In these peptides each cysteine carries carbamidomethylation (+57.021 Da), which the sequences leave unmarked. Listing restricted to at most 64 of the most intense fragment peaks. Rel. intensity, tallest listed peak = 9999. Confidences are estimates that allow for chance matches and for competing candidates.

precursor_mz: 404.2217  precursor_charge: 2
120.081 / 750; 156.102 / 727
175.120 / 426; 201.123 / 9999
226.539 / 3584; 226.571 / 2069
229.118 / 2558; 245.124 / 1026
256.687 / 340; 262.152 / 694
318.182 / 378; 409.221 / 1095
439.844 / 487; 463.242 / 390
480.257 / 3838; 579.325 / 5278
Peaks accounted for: 175.120 is y1 +R, 262.152 is y2 +S, 409.221 is y3 +F, 480.257 is y4 +A, 579.325 is y5 +V, 229.118 is b2 +DI, 245.124 is y2-NH3, 201.123 is a2, 318.182 is internal-VAF, 120.081 is imm(F)
Top candidate: DIVAFSR
Match probability: 99%
Other possibilities: nothing close
Modified residues: none | Explained intensity: 77% | Cleavages seen: 5 of 6 | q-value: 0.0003 | From protein: Phosphate-binding protein (Ferpe_1794, H9UEA4) | Position in protein: 144-150 | Measured neutral mass: 806.429 Da | Order not fixed by the main ion series: D1-I2

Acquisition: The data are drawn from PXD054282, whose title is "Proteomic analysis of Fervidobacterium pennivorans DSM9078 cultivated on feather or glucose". The sample material stems from Fervidobacterium pennivorans DSM 9078. Recorded for this sample: strain: DSM 9078; genome: CP003260. For digestion, trypsin was used. Mass spectrometer used: Orbitrap Exploris 480.